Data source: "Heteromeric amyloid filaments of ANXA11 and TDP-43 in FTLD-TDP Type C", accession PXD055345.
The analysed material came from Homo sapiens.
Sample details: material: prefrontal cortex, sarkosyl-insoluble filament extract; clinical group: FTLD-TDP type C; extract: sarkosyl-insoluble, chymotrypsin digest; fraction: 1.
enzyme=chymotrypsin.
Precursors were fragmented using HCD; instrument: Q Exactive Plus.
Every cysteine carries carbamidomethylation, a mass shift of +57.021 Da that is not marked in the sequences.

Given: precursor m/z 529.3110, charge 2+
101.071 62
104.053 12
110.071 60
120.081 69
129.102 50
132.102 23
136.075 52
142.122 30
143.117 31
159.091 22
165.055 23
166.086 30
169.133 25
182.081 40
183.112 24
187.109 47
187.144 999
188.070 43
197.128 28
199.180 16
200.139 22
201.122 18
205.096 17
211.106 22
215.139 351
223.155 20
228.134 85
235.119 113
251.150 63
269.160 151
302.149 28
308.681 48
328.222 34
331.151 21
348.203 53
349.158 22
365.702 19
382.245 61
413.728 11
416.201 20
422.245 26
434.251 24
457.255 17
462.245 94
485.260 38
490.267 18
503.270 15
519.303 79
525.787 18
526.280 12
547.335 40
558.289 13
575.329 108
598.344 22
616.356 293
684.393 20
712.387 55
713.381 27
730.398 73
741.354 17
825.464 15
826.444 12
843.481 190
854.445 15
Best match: TILNPHIHL [99%]
Chemical formula: C49H80N14O12
Calculated mass: 1056.6080 Da
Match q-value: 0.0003
Species: Homo sapiens
Residues whose order the peaks leave open: T1-I2
Matched peaks: 110.071 H immonium | 132.102 y1 | 187.144 a2 | 197.128 b2-H2O | 200.139 int LN-CO | 215.139 b2 | 228.134 int LN | 235.119 int PH | 251.150 y2-H2O | 269.160 y2 | 308.681 y5++ | 328.222 b3 | 348.203 int PHI | 349.158 int NPH | 365.702 y6++ | 382.245 y3 | 413.728 y7-NH3++ | 422.245 y7++ | 462.245 int LNPH | 485.260 int PHIH | 519.303 y4 | 616.356 y5 | 730.398 y6 | 843.481 y7